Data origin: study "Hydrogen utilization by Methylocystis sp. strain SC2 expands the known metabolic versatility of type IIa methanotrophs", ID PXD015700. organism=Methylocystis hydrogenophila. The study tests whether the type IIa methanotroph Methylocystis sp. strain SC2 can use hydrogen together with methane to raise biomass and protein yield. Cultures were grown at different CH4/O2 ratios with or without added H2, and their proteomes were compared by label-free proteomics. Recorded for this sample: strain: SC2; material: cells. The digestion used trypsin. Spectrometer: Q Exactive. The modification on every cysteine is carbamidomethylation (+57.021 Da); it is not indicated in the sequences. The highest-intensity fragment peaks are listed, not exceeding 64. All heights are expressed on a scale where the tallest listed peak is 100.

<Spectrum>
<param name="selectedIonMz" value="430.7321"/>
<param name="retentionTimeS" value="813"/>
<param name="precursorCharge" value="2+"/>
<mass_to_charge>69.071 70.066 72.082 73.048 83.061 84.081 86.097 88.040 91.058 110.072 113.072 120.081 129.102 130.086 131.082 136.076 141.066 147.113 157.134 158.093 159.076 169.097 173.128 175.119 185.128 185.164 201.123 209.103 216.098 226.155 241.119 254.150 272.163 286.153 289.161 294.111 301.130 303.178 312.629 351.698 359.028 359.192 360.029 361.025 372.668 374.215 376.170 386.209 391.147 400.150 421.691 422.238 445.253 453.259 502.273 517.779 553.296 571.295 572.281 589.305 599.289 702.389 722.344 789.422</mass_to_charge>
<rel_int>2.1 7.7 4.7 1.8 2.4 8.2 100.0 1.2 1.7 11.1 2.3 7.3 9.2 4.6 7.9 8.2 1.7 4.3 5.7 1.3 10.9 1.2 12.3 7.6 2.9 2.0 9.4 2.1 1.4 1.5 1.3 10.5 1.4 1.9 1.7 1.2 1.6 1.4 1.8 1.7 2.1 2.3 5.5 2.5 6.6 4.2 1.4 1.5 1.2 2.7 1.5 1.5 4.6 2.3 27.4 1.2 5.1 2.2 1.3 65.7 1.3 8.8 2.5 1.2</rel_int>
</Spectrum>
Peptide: ASISGAAQR, probability 50%; or ASLSGAAQR, probability 50%
Neutral mass: 859.450 Da
Interpreted peaks for the first candidate: 175.119 is y1, 303.178 is y2, 374.215 is y3, 445.253 is y4, 502.273 is y5, 589.305 is y6, 702.389 is y7, 351.698 is y7 2+, 789.422 is y8, 159.076 is b2, 272.163 is b3, 359.192 is b4, 158.093 is y1-NH3, 286.153 is y2-NH3, 571.295 is y6-H2O, 572.281 is y6-NH3, 386.209 is y8-H2O 2+, 141.066 is b2-H2O, 254.150 is b3-H2O, 131.082 is a2, 173.128 is int. SI-CO, 201.123 is int. SI, 216.098 is int. SGA, 86.097 is L/I immonium